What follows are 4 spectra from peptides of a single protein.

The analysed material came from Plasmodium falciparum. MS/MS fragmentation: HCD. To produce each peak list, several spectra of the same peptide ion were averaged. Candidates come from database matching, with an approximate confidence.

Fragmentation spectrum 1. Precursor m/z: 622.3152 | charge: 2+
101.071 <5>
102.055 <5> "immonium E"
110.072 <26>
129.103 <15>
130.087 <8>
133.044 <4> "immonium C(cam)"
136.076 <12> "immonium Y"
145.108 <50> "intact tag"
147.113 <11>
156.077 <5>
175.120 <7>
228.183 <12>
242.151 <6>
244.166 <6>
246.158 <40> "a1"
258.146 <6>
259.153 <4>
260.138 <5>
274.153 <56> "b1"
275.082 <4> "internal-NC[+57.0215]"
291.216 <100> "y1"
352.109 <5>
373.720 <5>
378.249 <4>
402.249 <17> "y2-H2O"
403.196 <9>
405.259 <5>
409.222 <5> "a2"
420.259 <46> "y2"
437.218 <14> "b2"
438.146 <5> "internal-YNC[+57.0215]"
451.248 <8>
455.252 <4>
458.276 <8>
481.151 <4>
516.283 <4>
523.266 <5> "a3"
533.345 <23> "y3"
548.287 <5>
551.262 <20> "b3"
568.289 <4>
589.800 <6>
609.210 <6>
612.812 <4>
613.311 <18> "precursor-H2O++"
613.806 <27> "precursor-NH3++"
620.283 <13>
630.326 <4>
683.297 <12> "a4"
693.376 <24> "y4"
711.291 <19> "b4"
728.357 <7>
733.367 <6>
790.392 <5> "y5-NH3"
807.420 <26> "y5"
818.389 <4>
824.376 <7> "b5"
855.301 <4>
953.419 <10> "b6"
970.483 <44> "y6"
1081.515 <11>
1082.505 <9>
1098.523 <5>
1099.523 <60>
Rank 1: [+144.1021]-EYNC[+57.0215]IEK[+144.1021]
Confidence: confident

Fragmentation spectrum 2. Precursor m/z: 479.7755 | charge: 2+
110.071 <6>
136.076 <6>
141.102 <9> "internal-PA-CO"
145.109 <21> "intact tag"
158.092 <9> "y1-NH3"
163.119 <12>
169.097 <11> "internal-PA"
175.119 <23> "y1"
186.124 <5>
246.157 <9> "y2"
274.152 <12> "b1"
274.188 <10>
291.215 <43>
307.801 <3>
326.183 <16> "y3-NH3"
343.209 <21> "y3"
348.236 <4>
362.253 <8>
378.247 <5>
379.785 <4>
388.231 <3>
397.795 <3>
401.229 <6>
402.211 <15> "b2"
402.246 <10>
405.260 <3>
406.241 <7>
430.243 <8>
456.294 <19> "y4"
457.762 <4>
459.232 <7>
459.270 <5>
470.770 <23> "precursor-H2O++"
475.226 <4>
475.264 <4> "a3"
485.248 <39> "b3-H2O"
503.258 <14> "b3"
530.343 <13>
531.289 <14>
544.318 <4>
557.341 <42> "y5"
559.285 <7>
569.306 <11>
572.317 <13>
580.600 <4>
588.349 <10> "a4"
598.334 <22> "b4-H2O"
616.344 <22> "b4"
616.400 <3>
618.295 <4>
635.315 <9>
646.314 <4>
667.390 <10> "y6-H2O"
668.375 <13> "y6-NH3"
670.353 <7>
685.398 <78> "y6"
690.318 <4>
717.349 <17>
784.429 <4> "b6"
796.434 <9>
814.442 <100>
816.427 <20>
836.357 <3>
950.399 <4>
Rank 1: [+144.1021]-EQTLPAR
Confidence: confident

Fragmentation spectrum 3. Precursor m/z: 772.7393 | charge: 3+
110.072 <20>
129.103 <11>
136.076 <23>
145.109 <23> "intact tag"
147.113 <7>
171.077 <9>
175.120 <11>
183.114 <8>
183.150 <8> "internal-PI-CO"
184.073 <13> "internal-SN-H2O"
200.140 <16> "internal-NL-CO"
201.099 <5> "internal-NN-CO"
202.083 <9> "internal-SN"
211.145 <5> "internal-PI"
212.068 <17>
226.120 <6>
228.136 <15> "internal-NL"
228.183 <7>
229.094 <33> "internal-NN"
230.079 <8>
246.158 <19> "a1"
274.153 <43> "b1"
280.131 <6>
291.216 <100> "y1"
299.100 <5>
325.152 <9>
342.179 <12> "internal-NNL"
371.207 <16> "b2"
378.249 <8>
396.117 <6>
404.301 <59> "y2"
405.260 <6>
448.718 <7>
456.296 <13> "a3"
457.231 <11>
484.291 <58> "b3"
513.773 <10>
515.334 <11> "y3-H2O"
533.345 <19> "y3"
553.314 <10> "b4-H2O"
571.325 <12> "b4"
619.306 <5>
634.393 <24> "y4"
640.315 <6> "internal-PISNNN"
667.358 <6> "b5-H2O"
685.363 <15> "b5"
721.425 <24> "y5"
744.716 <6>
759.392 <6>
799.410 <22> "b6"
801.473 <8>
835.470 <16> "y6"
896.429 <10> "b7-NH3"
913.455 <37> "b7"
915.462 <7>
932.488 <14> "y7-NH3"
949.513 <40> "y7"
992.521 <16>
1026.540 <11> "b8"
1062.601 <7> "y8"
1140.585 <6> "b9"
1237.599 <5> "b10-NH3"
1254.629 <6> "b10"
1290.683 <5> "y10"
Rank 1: [+144.1021]-EPISNNNLNNINNSTEIK[+144.1021]
Confidence: confident

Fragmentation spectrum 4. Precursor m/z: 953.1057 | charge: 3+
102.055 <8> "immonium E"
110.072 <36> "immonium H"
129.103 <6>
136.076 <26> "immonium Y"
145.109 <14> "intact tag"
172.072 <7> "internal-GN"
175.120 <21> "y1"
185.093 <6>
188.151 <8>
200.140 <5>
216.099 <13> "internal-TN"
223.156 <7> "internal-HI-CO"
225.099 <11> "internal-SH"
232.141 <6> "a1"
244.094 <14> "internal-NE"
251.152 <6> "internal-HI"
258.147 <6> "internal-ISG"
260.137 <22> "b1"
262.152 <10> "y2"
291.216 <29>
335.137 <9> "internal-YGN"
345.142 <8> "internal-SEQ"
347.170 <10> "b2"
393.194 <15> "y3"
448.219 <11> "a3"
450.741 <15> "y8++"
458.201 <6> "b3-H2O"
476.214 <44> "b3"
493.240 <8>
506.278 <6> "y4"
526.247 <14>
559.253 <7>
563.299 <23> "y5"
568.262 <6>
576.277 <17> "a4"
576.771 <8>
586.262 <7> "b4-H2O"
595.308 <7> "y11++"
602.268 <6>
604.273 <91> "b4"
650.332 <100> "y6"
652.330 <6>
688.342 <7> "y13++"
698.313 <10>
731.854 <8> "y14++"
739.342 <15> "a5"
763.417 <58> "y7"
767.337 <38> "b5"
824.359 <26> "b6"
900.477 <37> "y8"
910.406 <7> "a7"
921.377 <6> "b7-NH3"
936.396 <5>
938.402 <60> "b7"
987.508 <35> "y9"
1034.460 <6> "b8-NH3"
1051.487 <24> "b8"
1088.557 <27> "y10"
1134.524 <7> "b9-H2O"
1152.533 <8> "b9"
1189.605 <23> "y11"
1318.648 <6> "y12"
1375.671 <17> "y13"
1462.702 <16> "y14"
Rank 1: [+144.1021]-DSEQYGNLTNESGETTSHISGLMSR
Confidence: confident

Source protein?
Flap endonuclease 1 (FEN1, Q7K734).

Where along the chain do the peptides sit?
DSEQYGNLTNESGETTSHISGLMSR (48-72), EYNCIEK (265-271), EQTLPAR (375-381), EPISNNNLNNINNSTEIK (628-645).

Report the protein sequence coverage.
Out of 672 residues, 57; that is 8%.